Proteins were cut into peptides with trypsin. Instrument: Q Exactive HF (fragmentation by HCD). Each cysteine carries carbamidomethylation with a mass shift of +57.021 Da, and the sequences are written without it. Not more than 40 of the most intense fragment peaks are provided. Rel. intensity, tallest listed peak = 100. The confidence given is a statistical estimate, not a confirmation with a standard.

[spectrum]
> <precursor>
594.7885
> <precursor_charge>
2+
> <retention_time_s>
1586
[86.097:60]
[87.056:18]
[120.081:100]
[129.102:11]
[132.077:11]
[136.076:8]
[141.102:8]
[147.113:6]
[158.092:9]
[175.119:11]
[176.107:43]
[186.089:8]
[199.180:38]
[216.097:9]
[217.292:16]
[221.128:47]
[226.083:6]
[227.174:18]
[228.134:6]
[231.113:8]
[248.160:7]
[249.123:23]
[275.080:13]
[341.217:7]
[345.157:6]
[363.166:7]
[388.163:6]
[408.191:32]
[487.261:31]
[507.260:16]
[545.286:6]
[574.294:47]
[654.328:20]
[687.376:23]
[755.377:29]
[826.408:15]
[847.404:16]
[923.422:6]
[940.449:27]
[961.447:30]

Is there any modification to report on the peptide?
No.

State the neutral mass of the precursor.
The expression (m/z − 1.00728) × 2 evaluates to 1187.562 Da.

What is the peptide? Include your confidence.
1) FTNATFVCTK [99%]

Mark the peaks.
147.113,y1
248.160,y2
408.191,y3
507.260,y4
654.328,y5
755.377,y6
826.408,y7
940.449,y8
249.123,b2
363.166,b3
129.102,y1-H2O
231.113,b2-H2O
345.157,b3-H2O
221.128,a2
158.092,NA-CO internal
186.089,NA internal
216.097,TN internal
87.056,immonium N
120.081,immonium F

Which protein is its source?
A-type flavoprotein lateral transfer candidate (QR46_4521, A0A132NN50), residues 84 to 93.